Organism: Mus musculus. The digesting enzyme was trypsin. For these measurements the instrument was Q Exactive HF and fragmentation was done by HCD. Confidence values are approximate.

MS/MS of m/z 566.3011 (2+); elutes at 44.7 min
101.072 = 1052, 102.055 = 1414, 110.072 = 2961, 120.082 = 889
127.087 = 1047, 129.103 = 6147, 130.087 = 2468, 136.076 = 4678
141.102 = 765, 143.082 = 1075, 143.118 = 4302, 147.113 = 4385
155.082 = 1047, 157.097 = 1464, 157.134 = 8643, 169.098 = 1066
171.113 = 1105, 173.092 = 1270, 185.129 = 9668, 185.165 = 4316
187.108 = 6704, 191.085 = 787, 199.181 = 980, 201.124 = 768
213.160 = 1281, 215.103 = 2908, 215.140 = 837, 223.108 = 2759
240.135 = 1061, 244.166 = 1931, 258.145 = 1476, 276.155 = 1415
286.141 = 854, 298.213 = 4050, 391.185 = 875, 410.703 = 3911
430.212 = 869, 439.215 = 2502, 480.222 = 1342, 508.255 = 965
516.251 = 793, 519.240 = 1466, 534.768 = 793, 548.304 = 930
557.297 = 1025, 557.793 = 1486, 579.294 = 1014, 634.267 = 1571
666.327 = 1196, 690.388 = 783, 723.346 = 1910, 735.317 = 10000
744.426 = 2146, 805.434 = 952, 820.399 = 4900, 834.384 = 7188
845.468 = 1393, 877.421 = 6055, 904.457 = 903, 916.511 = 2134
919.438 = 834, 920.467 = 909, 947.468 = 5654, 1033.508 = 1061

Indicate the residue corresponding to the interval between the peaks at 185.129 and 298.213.
Gap 113.084: leucine or isoleucine (L/I), residue mass 113.084.

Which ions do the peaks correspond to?
101.072 is imm. Q | 102.055 is imm. E | 129.103 is y1-H2O | 130.087 is y1-NH3 | 147.113 is y1 | 157.134 is a2 | 185.129 is b2 | 258.145 is y2-H2O | 276.155 is y2 | 298.213 is b3 | 391.185 is y3 | 519.240 is y4 | 557.297 is precursor-H2O++ | 634.267 is y5 | 735.317 is y6 | 834.384 is y7 | 947.468 is y8

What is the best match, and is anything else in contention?
ALLVTDQDEK
Chance of being right: 0.99

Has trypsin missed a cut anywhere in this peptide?
No site was missed.

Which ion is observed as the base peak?
m/z 735.317 is y6: the last 6 residues (TDQDEK), charge 1+.

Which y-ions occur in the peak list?
y1, y2, y3, y4, y5, y6, y7 and y8.

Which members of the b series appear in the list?
b2 and b3.